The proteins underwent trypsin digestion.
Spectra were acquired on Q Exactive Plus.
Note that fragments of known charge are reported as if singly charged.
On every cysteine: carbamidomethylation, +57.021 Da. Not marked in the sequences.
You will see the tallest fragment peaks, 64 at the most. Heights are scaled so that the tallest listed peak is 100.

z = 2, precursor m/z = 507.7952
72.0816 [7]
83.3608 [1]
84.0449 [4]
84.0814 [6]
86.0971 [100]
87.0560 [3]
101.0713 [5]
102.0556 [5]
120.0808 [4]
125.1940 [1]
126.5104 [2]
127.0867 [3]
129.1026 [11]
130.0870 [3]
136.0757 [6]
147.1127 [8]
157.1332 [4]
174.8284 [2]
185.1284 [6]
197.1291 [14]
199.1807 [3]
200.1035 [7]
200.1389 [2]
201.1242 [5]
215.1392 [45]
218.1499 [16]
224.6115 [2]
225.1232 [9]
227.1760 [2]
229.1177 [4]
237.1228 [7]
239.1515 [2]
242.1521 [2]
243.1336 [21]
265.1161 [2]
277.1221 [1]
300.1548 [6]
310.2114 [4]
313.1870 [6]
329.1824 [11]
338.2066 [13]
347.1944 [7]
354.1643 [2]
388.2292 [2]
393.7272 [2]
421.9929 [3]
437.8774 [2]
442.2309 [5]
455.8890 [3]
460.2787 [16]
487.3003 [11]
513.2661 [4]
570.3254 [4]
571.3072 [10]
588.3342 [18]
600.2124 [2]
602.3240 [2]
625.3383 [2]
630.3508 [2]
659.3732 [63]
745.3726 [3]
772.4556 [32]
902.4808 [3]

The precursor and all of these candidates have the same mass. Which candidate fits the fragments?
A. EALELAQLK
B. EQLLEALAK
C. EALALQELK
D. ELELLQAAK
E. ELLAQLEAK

Final answer: E, ELLAQLEAK.

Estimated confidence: high, 99%
Annotated peaks:
ion	m/z
immonium L/I	86.0971
y6	659.3732
a2	215.1392
y7	772.4556
b2	243.1336
y5	588.3342
y2	218.1499
y4	460.2787
b3-H2O	338.2066
y1-H2O	129.1026
y3-H2O	329.1824
y5-NH3	571.3072
b2-H2O	225.1232
y1	147.1127
y3	347.1944
AQ internal	200.1035
LAQ internal	313.1870
immonium K-NH3	84.0814
LA internal	185.1284
y2-NH3	201.1242
AQLE internal	442.2309
immonium Q	101.0713
a1	102.0556
LA-CO internal	157.1332
immonium E-H2O	84.0449
y5-H2O	570.3254
LL-CO internal	199.1807
y1-NH3	130.0870
QL internal	242.1521
LL internal	227.1760
y2-H2O	200.1389